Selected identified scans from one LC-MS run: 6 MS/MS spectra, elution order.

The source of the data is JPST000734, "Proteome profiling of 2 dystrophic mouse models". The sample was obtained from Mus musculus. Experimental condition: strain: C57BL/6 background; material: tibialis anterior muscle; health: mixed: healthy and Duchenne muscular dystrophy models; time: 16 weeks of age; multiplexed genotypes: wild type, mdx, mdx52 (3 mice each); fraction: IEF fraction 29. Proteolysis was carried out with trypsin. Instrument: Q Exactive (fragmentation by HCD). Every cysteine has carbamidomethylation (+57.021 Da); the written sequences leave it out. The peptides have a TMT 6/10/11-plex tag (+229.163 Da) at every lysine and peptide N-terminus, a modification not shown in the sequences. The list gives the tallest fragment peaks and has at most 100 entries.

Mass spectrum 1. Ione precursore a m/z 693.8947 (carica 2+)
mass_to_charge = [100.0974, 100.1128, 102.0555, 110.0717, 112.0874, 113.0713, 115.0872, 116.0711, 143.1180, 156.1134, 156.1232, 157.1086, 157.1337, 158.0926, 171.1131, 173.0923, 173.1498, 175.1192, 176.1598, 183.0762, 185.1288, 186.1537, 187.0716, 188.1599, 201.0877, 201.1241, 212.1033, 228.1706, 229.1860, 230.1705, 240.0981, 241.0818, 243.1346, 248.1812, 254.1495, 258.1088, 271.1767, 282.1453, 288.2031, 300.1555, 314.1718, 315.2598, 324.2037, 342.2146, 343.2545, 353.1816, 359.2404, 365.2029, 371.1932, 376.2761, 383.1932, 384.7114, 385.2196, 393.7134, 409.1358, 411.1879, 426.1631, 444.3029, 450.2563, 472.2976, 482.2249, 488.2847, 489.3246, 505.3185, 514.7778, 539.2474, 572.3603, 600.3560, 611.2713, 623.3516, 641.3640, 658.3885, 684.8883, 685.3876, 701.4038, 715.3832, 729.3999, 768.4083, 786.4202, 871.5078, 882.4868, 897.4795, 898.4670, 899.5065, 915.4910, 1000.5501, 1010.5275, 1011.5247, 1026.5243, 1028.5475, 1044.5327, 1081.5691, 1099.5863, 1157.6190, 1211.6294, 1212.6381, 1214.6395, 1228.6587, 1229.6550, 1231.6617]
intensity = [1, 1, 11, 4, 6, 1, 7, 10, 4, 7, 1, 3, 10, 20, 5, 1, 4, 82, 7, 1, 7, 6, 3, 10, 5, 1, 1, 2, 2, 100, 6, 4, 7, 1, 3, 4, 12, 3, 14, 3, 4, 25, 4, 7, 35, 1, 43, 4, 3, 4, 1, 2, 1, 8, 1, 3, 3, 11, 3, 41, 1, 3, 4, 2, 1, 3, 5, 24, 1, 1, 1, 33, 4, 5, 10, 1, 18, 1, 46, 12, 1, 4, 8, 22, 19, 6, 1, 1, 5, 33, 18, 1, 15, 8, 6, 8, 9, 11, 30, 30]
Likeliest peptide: LEQEGLEALR
Confidence in the match: almost certain
Peak labels: 102.0555 (imm(E)), 112.0874 (imm(R-NH3)), 143.1180 (int(GL-CO)), 157.1086 (y1-H2O+), 157.1337 (int(AL-CO)), 158.0926 (y1-NH3+), 171.1131 (int(GL)), 173.0923 (int(EA-CO)), 175.1192 (y1+), 183.0762 (int(EA-H2O)), 185.1288 (int(AL)), 187.0716 (int(EG)), 201.0877 (int(EA)), 230.1705 (tag ion), 240.0981 (int(EQ-H2O)), 243.1346 (int(LE)), 258.1088 (int(EQ)), 271.1767 (y2-NH3+), 282.1453 (int(EGL-H2O)), 288.2031 (y2+), 300.1555 (int(EGL)), 314.1718 (int(LEA)), 315.2598 (a1+), 342.2146 (y3-NH3+), 343.2545 (b1+), 359.2404 (y3+), 371.1932 (int(GLEA)), 444.3029 (a2+), 472.2976 (b2+), 488.2847 (y4+), 572.3603 (a3+), 600.3560 (b3+), 641.3640 (y6-NH3+), 658.3885 (y6+), 684.8883 (parent-H2O++), 685.3876 (parent-NH3++), 701.4038 (a4+), 729.3999 (b4+), 768.4083 (b5-H2O+), 786.4202 (b5+), 871.5078 (a6+), 897.4795 (y8-H2O+), 898.4670 (y8-NH3+), 899.5065 (b6+), 915.4910 (y8+), 1000.5501 (a7+), 1010.5275 (b7-H2O+), 1011.5247 (b7-NH3+), 1026.5243 (y9-H2O+), 1028.5475 (b7+), 1044.5327 (y9+), 1081.5691 (b8-H2O+), 1099.5863 (b8+)

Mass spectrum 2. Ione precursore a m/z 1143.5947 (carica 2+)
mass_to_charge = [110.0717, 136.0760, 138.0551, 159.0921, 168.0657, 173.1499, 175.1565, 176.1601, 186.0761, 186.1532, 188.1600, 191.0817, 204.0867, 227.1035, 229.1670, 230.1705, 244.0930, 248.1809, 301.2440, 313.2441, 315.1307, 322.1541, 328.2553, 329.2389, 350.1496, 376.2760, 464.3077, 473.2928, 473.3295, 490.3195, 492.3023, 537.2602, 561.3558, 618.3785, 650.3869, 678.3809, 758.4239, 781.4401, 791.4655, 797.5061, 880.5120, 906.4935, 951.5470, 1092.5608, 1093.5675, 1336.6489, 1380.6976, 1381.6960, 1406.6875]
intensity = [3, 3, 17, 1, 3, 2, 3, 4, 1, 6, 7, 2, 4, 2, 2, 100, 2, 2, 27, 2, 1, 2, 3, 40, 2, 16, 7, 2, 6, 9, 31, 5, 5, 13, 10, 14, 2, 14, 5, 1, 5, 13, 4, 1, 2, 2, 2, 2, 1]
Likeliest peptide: VYWIDGENEAVYGANK
Confidence in the match: almost certain
Peak labels: 136.0760 (imm(Y)), 159.0921 (imm(W)), 230.1705 (tag ion), 244.0930 (int(EN)), 301.2440 (a1+), 315.1307 (int(NEA)), 322.1541 (int(YW-CO)), 329.2389 (b1+), 350.1496 (int(YW)), 376.2760 (y1+), 464.3077 (a2+), 473.2928 (y2-NH3+), 490.3195 (y2+), 492.3023 (b2+), 561.3558 (y3+), 618.3785 (y4+), 650.3869 (a3+), 678.3809 (b3+), 781.4401 (y5+), 791.4655 (b4+), 880.5120 (y6+), 906.4935 (b5+), 951.5470 (y7+), 1092.5608 (b7+), 1380.6976 (y11+), 1381.6960 (y11+ iso1), 1406.6875 (b10+)

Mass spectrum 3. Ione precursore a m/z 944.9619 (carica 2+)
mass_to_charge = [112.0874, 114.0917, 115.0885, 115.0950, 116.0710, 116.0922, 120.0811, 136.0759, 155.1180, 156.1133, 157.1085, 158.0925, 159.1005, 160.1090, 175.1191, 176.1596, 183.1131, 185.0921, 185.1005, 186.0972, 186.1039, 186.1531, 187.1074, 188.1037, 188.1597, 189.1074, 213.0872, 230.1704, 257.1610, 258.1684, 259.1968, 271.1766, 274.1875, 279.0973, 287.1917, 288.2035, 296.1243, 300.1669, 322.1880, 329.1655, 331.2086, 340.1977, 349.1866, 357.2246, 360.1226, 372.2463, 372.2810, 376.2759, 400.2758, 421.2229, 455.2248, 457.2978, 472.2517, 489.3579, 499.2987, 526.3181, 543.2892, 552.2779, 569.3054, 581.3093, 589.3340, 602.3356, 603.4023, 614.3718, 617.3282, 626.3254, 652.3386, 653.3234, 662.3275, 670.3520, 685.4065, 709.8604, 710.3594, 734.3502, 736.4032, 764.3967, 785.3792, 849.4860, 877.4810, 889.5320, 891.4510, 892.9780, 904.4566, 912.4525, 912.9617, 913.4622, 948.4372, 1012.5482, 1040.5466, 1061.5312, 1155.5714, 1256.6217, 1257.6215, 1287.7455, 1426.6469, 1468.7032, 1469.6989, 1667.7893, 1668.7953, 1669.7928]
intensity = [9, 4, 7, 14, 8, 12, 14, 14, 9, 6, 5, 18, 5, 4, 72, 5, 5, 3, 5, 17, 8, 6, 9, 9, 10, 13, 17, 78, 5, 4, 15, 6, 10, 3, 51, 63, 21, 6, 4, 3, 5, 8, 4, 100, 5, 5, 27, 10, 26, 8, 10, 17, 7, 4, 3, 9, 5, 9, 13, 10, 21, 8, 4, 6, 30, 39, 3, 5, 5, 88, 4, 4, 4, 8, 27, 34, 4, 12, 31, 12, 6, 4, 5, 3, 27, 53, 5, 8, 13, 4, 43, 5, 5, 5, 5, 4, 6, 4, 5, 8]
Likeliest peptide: GLGCFLYDTPDM(ox)VR
Confidence in the match: almost certain
Peak labels: 112.0874 (imm(R-NH3)), 120.0811 (imm(F)), 136.0759 (imm(Y)), 157.1085 (y1-H2O+), 158.0925 (y1-NH3+), 175.1191 (y1+), 230.1704 (tag ion), 257.1610 (y2-NH3+), 259.1968 (a1+), 274.1875 (y2+), 287.1917 (b1+), 357.2246 (y3-CH4SO+), 360.1226 (int(PDM(ox))), 372.2810 (a2+), 400.2758 (b2+), 421.2229 (y3+), 457.2978 (b3+), 472.2517 (y4-CH4SO+), 569.3054 (y5-CH4SO+), 589.3340 (a4+), 617.3282 (b4+), 670.3520 (y6-CH4SO+), 734.3502 (y6+), 736.4032 (a5+), 764.3967 (b5+), 785.3792 (y7-CH4SO+), 849.4860 (a6+), 877.4810 (b6+), 912.9617 (parent-CH4SO++), 913.4622 (parent-CH4SO++ iso1), 948.4372 (y8-CH4SO+), 1012.5482 (a7+), 1040.5466 (b7+), 1061.5312 (y9-CH4SO+), 1155.5714 (b8+), 1256.6217 (b9+), 1257.6215 (b9+ iso1), 1468.7032 (b11+), 1469.6989 (b11+ iso1)

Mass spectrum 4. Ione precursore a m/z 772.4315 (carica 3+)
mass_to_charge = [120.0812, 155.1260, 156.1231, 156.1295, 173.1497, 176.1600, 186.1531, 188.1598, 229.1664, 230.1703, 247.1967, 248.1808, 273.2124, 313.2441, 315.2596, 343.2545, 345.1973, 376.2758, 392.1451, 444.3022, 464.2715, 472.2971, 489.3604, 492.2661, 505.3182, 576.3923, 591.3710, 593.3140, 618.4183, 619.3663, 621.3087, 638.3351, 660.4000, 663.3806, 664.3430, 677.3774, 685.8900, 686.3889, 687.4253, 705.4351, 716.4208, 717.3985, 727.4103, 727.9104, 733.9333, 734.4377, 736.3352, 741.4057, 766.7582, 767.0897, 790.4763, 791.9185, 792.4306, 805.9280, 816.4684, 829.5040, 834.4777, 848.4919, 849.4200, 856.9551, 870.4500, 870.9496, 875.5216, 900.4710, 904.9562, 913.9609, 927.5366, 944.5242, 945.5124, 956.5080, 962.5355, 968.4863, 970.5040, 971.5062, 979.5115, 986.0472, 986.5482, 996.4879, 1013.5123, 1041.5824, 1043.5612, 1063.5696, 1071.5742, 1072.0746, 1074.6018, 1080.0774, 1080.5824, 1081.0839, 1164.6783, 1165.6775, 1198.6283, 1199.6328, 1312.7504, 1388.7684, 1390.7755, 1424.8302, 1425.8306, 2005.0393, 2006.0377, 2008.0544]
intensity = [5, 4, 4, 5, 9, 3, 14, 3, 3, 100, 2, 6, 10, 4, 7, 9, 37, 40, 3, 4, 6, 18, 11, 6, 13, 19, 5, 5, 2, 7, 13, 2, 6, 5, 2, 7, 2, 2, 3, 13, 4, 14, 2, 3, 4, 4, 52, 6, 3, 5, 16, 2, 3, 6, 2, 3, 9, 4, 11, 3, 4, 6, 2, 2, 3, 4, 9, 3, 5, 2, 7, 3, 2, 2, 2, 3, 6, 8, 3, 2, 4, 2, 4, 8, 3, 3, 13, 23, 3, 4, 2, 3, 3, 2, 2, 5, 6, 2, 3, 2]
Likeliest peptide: DFEDLFKQEESLK
Confidence in the match: almost certain
Peak labels: 120.0812 (imm(F)), 230.1703 (tag ion), 345.1973 (b1+), 376.2758 (y1+), 392.1451 (int(FED)), 464.2715 (a2+), 489.3604 (y2+), 492.2661 (b2+), 576.3923 (y3+), 593.3140 (a3+), 618.4183 (int(LFK)), 621.3087 (b3+), 660.4000 (y7++), 677.3774 (b7++), 687.4253 (y4-H2O+), 705.4351 (y4+), 733.9333 (y8++), 734.4377 (y8++ iso1), 736.3352 (b4+), 741.4057 (b8++), 766.7582 (parent-NH3+++), 767.0897 (parent-NH3+++ iso1), 790.4763 (y9++), 805.9280 (b9++), 816.4684 (y5-H2O+), 834.4777 (y5+), 849.4200 (b5+), 870.4500 (b10++), 870.9496 (b10++ iso1), 904.9562 (b11-H2O++), 913.9609 (b11++), 944.5242 (y6-H2O+), 945.5124 (y6-NH3+), 962.5355 (y6+), 970.5040 (b12++), 986.0472 (y12++), 986.5482 (y12++ iso1), 996.4879 (b6+)

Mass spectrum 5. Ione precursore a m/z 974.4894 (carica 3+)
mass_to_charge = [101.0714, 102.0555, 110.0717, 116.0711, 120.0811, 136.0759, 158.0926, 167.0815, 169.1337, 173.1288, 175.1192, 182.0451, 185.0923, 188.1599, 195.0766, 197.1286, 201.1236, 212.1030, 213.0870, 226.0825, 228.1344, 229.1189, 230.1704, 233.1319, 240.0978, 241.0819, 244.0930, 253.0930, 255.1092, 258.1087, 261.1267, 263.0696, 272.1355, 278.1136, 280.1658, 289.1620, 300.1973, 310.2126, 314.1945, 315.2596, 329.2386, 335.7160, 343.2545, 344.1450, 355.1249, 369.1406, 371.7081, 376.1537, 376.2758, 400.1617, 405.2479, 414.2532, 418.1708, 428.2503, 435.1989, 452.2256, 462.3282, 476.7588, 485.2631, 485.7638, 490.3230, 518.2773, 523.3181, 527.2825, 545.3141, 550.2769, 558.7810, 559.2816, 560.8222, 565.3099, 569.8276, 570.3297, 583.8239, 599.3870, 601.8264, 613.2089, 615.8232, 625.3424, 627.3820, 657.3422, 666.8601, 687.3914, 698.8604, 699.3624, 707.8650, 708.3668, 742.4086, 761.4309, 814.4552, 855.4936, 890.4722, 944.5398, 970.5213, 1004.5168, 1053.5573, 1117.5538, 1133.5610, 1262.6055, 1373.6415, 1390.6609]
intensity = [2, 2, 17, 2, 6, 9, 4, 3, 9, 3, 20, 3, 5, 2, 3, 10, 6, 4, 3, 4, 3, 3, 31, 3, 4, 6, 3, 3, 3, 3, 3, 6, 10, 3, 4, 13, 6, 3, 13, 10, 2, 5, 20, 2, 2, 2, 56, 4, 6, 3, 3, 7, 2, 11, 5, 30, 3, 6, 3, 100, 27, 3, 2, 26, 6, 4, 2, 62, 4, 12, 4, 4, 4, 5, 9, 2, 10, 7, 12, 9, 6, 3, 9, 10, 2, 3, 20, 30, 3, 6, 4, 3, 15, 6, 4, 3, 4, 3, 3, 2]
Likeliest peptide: IFHDLDM(ox)LTTVQEENEPVIYNR
Confidence in the match: almost certain
Peak labels: 101.0714 (imm(Q)), 102.0555 (imm(E)), 110.0717 (imm(H)), 120.0811 (imm(F)), 136.0759 (imm(Y)), 158.0926 (y1-NH3+), 169.1337 (int(PV-CO)), 173.1288 (int(TV-CO)), 175.1192 (y1+), 197.1286 (int(PV)), 201.1236 (int(TV)), 226.0825 (int(EN-H2O)), 228.1344 (int(VQ)), 229.1189 (int(DL)), 230.1704 (tag ion), 233.1319 (int(M(ox)L-CO)), 240.0978 (int(QE-H2O)), 244.0930 (int(EN)), 253.0930 (int(HD)), 258.1087 (int(QE)), 261.1267 (int(M(ox)L)), 263.0696 (int(DM(ox))), 272.1355 (y2-NH3+), 278.1136 (int(YN)), 289.1620 (y2+), 310.2126 (int(PVI)), 314.1945 (b3++), 315.2596 (a1+), 343.2545 (b1+), 344.1450 (int(DLD)), 371.7081 (b4++), 376.1537 (int(LDM(ox))), 400.1617 (int(FHD)), 428.2503 (b5++), 435.1989 (y3-NH3+), 452.2256 (y3+), 462.3282 (a2+), 476.7588 (b6-H2O++), 485.7638 (b6++), 490.3230 (b2+), 550.2769 (b7-H2O++), 559.2816 (b7++), 565.3099 (y4+), 599.3870 (a3+), 615.8232 (b8++), 627.3820 (b3+), 657.3422 (b9-H2O++), 707.8650 (b10-H2O++), 708.3668 (b10-H2O++ iso1), 742.4086 (b4+), 761.4309 (y6+), 855.4936 (b5+), 890.4722 (y7+), 970.5213 (b6+), 1004.5168 (y8+), 1053.5573 (b7-CH4SO+), 1117.5538 (b7+), 1133.5610 (y9+), 1262.6055 (y10+), 1373.6415 (y11-NH3+), 1390.6609 (y11+)

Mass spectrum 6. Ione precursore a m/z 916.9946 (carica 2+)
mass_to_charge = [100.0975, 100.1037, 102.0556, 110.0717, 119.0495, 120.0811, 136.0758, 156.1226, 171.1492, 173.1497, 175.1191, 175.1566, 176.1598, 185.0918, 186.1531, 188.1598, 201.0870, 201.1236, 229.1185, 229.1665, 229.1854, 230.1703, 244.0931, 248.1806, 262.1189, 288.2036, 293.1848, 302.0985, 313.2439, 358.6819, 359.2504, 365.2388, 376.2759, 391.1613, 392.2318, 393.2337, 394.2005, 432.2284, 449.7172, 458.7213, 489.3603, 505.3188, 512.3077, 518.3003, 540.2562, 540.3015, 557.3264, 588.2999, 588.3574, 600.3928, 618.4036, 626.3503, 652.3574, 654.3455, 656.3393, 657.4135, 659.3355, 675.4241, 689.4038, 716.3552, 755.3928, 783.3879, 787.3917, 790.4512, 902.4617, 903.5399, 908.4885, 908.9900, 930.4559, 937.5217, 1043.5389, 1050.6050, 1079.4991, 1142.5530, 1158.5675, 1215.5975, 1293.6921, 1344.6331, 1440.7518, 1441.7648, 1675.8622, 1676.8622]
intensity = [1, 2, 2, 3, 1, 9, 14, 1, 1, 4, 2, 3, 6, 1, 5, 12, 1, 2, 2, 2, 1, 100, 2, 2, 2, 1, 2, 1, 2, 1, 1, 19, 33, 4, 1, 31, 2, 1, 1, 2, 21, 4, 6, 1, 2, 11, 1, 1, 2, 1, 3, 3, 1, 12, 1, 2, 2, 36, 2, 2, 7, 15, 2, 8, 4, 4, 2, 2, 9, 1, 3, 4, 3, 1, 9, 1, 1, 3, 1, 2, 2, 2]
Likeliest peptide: YFNEFLDGELK
Confidence in the match: almost certain
Peak labels: 102.0556 (imm(E)), 120.0811 (imm(F)), 136.0758 (imm(Y)), 201.1236 (int(LD-CO)), 229.1185 (int(LD)), 230.1703 (tag ion), 244.0931 (int(NE)), 262.1189 (int(FN)), 302.0985 (int(DGE)), 359.2504 (y1-NH3+), 365.2388 (a1+), 376.2759 (y1+), 391.1613 (int(FNE)), 393.2337 (b1+), 489.3603 (y2+), 512.3077 (a2+), 540.3015 (b2+), 600.3928 (y3-H2O+), 618.4036 (y3+), 626.3503 (a3+), 654.3455 (b3+), 657.4135 (y4-H2O+), 675.4241 (y4+), 755.3928 (a4+), 783.3879 (b4+), 790.4512 (y5+), 902.4617 (a5+), 903.5399 (y6+), 908.4885 (parent-NH3++), 908.9900 (parent-NH3++ iso1), 930.4559 (b5+), 1043.5389 (b6+), 1050.6050 (y7+), 1158.5675 (b7+), 1215.5975 (b8+), 1293.6921 (y9+), 1344.6331 (b9+), 1440.7518 (y10+), 1441.7648 (y10+ iso1)